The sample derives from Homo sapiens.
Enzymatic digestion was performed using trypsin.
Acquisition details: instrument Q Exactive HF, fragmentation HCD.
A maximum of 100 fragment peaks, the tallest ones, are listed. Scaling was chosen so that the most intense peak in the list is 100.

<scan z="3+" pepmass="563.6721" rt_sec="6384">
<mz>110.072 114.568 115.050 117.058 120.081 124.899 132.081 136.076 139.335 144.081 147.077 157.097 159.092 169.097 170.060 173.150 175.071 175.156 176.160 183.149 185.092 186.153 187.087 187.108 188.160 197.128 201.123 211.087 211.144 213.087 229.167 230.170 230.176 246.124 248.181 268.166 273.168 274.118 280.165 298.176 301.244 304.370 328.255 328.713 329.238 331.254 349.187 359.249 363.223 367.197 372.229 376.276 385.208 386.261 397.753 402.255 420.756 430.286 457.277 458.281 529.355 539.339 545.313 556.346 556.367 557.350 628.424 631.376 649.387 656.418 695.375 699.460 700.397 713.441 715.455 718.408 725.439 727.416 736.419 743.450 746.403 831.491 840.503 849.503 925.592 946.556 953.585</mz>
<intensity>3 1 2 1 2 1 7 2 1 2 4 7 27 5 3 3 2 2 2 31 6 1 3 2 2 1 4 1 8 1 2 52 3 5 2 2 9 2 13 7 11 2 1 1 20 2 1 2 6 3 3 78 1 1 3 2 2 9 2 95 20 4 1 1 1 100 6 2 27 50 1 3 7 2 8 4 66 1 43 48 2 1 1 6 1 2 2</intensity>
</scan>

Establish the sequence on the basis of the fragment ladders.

The neutral mass calculated from the precursor m/z 563.6721 and charge 3+ is 1687.994 Da.

y-ion ladder, read starting at the C-terminus, from H2O plus a proton (19.018):
y1 376.276: +357.258 = K(+229.16)
y3 649.387: +273.111 = a gap that could be C(+57.02) + L/I, or S + W
y4 736.419: +87.032 = S
y5 849.503: +113.084 = L/I
y6 946.556: +97.053 = P
The gap from the last y ion to the whole peptide (MH+) is 742.45, which corresponds to an unresolved gap

b ladder as read from the N-terminus, with a proton (1.007) as the base:
b1 329.238: +328.231 = V with the terminal +229.16
b2 458.281: +129.043 = E
b3 557.350: +99.069 = V
b4 656.418: +99.068 = V
b5 743.450: +87.032 = S
b6 840.503: +97.053 = P
b7 953.585: +113.082 = L/I

Together the steps give (+229.16)-VEVVSPLS<273.111>K(+229.16), with each open stretch written as its mass. L is written for L/I.

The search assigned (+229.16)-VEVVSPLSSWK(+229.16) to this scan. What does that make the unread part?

273.111 Da is SW, whose residues add up to 273.111.
The whole peptide comes to 1687.991 Da, against 1687.994 measured.

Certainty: almost certain
Ion assignments: 147.08 is int. SS-CO, 157.10 is int. SP-CO, 159.09 is immonium W, 169.10 is int. VS-H2O, 175.07 is int. SS, 183.15 is int. PL-CO, 185.09 is int. SP, 187.11 is int. VS, 201.12 is int. LS, 211.14 is int. PL, 230.17 is cleaved tag, 246.12 is int. SW-CO, 273.17 is y2-NH3 2+, 274.12 is int. SW, 280.17 is int. SPL-H2O, 298.18 is int. SPL, 301.24 is a1, 329.24 is b1, 359.25 is y1-NH3, 376.28 is y1, 385.21 is int. SPLS, 430.29 is a2, 458.28 is b2, 529.36 is a3, 539.34 is b3-H2O, 557.35 is b3, 628.42 is a4, 631.38 is y3-H2O, 649.39 is y3, 656.42 is b4, 715.46 is a5, 718.41 is y4-H2O, 725.44 is b5-H2O, 736.42 is y4, 743.45 is b5, 831.49 is y5-H2O, 840.50 is b6, 849.50 is y5, 925.59 is a7, 946.56 is y6, 953.59 is b7